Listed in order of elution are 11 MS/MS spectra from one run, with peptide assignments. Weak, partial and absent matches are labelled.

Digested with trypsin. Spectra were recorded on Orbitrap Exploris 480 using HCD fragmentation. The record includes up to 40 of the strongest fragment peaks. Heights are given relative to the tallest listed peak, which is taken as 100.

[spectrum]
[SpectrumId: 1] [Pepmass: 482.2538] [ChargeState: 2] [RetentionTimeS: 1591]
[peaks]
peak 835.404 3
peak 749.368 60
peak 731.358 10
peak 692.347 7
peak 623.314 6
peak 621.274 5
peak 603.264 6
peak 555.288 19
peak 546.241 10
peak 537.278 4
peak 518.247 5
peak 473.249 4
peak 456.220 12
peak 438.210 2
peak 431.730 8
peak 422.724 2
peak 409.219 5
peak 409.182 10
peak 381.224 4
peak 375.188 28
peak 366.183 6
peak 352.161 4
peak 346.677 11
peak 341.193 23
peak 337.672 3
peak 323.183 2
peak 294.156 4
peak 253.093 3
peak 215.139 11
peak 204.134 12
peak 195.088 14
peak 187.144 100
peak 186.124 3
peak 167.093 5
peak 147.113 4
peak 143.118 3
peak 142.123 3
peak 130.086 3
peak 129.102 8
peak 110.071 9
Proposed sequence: unidentified

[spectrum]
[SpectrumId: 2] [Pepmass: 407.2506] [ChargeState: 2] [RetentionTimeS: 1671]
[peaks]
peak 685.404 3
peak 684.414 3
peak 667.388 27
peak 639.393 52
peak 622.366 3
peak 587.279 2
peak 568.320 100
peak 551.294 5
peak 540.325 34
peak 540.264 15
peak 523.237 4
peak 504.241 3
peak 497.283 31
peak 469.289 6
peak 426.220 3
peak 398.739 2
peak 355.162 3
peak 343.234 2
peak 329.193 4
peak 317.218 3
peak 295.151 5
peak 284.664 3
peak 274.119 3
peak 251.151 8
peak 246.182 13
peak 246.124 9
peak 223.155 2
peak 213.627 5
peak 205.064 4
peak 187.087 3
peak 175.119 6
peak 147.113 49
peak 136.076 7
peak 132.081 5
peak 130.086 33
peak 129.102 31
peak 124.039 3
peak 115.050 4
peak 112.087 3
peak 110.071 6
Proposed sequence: unassigned

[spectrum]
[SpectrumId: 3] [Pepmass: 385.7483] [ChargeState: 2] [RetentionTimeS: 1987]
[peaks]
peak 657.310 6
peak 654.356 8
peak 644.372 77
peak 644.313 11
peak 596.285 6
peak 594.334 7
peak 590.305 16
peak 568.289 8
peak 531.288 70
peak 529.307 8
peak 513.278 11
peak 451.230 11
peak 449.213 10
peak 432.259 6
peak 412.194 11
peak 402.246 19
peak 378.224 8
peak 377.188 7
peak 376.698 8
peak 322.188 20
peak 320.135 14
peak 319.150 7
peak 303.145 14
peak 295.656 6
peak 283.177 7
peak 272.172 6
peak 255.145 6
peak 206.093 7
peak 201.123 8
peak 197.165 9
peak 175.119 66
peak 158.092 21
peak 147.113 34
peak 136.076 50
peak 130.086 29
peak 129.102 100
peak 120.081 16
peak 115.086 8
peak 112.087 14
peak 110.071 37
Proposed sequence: KISIPGR (0.30) / none of these (0.70)
Interpreted peaks: 112.087: imm R-NH3; 158.092: y1-NH3; 175.119: y1; 529.307: y5

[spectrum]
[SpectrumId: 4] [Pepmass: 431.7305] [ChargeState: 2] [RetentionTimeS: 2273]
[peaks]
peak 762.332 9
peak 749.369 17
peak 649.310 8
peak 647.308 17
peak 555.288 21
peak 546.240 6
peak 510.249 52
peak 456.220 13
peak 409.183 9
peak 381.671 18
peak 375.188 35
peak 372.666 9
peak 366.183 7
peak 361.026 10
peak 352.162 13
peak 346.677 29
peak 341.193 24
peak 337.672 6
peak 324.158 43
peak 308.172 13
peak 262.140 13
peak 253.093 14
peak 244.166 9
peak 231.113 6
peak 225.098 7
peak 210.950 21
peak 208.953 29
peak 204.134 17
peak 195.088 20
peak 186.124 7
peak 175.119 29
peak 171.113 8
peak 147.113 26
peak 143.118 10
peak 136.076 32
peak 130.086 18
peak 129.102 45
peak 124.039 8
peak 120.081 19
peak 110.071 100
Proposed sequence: DHVGHLGK (0.90)
Chemical formula: C37H59N13O11
Interpreted peaks: 110.071: imm H; 129.102: y1-H2O; 130.086: y1-NH3; 147.113: y1; 186.124: y2-H2O; 204.134: y2; 225.098: a2; 253.093: b2; 308.172: int GHL; 352.162: b3; 409.183: b4; 546.240: b5

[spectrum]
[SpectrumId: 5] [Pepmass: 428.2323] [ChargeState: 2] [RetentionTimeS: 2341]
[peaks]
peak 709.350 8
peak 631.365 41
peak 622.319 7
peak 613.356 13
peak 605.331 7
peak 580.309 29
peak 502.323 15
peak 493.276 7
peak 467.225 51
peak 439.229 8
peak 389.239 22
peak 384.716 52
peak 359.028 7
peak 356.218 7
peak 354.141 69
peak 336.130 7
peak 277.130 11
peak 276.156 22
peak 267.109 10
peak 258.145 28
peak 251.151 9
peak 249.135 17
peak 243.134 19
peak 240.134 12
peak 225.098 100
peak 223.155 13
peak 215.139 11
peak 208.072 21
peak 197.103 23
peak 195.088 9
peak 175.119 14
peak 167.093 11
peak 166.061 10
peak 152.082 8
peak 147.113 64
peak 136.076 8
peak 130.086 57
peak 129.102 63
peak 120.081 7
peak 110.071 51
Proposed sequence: SHEILEK (0.65) / SHIELEK (0.10) / none of these (0.25)
Two adjacent residues could be the other way round.
Interpreted peaks, assuming the first: 110.071: imm H; 129.102: y1-H2O; 130.086: y1-NH3; 147.113: y1; 197.103: a2; 215.139: int EI-CO; 225.098: b2; 243.134: int EI; 258.145: y2-H2O; 267.109: int HE; 276.156: y2; 336.130: b3-H2O; 354.141: b3; 356.218: int EIL; 384.716: y6++; 389.239: y3; 439.229: a4; 467.225: b4; 493.276: int HEIL; 502.323: y4; 580.309: b5; 613.356: y5-H2O; 631.365: y5; 709.350: b6

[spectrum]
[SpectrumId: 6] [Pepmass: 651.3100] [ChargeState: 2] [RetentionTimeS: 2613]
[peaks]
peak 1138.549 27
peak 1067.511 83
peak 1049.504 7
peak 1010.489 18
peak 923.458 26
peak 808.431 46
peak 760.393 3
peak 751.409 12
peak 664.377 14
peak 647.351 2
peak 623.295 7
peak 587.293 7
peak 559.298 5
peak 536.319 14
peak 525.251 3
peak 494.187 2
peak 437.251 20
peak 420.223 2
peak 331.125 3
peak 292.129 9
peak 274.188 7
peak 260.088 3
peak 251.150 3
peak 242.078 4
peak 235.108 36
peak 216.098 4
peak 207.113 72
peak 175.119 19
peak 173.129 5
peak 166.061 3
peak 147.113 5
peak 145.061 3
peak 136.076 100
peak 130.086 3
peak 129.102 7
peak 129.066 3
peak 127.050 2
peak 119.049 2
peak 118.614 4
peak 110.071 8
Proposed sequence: unidentified

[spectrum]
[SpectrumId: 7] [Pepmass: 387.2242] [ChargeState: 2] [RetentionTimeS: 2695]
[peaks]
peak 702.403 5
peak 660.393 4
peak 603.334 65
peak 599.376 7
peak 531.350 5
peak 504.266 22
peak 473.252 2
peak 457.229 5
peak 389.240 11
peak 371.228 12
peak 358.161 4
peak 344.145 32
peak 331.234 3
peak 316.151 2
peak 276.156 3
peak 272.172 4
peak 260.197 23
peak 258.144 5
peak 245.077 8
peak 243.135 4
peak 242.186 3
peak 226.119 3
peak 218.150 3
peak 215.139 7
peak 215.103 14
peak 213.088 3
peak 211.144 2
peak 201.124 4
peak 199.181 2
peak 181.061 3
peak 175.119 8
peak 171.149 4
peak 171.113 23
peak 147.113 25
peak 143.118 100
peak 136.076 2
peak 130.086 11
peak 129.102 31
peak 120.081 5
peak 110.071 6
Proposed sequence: AVVDELK (0.95)
Chemical formula: C34H60N8O12
Interpreted peaks: 129.102: y1-H2O; 130.086: y1-NH3; 143.118: a2; 147.113: y1; 171.113: b2; 215.103: int VD; 215.139: int EL-CO; 242.186: a3; 243.135: int EL; 245.077: int DE; 260.197: y2; 344.145: int VDE; 358.161: int DEL; 371.228: y3-H2O; 389.240: y3; 457.229: int VDEL; 504.266: y4; 603.334: y5; 702.403: y6

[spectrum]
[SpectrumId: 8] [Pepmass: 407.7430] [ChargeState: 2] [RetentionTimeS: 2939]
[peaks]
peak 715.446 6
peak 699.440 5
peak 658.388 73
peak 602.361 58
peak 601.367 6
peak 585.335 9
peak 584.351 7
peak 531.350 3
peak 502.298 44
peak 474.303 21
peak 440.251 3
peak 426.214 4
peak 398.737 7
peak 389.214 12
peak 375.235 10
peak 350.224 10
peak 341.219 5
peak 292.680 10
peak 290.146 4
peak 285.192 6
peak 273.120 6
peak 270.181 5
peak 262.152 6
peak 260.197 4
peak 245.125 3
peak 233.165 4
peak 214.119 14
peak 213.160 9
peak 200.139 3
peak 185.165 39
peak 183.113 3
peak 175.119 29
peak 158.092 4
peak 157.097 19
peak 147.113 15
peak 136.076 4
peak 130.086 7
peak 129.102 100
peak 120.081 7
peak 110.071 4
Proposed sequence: VVNIVDR (0.55) / VNVVDIR (0.05) / VNVVDLR (0.05) / none of these (0.35)
Interpreted peaks, assuming the first: 158.092: y1-NH3; 175.119: y1; 273.120: y2-NH3; 285.192: a3; 290.146: y2; 389.214: y3; 398.737: precursor-H2O++; 502.298: y4

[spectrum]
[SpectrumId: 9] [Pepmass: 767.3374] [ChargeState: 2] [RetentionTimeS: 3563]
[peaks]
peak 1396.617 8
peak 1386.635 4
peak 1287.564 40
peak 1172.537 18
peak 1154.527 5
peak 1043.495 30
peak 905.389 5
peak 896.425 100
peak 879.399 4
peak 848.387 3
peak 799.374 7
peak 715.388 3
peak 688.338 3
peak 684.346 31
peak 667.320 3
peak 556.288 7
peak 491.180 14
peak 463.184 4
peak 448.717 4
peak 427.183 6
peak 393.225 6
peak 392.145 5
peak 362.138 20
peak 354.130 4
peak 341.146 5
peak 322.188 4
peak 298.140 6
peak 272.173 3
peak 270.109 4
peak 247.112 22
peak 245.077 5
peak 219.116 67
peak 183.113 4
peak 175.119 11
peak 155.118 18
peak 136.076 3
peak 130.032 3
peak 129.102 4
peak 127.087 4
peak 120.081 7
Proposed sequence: TMEEMTM[Oxidation]EKM[Oxidation]LK (0.30) / none of these (0.70)
Interpreted peaks: 129.102: y1-H2O; 362.138: b3; 463.184: a4; 491.180: b4; 1043.495: y8; 1154.527: y9-H2O; 1172.537: y9

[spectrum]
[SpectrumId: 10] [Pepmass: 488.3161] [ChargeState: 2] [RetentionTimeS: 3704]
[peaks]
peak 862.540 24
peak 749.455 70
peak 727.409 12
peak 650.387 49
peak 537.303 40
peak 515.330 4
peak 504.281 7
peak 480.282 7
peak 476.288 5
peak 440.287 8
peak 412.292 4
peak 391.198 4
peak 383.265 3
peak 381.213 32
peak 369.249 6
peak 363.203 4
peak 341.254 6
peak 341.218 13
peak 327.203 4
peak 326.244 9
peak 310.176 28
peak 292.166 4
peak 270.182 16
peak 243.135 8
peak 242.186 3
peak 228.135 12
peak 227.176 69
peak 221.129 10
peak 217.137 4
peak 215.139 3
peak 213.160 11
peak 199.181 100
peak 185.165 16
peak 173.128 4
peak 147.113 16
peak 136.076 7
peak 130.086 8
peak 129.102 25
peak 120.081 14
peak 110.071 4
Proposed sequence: ILVLGVAYK (0.99)
Chemical formula: C48H82N10O11
Interpreted peaks: 129.102: y1-H2O; 130.086: y1-NH3; 136.076: imm Y; 147.113: y1; 185.165: int LV-CO; 199.181: a2; 213.160: int LV; 227.176: b2; 228.135: int GVA; 270.182: int VLG; 292.166: y2-H2O; 310.176: y2; 326.244: b3; 341.218: int LGVA; 363.203: y3-H2O; 369.249: int VLGV; 381.213: y3; 383.265: int LVLG; 391.198: int GVAY; 480.282: y4; 537.303: y5; 650.387: y6; 749.455: y7; 862.540: y8

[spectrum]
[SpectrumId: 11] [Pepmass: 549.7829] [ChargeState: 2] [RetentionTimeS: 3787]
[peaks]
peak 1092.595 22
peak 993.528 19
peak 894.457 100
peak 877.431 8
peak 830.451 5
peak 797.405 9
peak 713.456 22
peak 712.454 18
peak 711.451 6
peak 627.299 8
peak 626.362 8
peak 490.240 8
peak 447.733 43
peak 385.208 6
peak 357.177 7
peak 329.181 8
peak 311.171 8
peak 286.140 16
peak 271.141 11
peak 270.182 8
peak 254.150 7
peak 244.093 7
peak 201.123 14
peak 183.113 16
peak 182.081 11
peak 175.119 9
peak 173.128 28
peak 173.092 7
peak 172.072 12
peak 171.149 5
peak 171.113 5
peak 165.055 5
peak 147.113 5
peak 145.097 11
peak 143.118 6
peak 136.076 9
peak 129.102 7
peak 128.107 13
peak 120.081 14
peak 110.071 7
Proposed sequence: unknown
Several fragments fit a peptide of similar m/z: VTADGIVVPGLHWER (3+), giving 175.119: y1; 201.123: b2; 490.240: y3; 627.299: y4; 797.405: y6; 894.457: y7; 993.528: y8; 1092.595: y9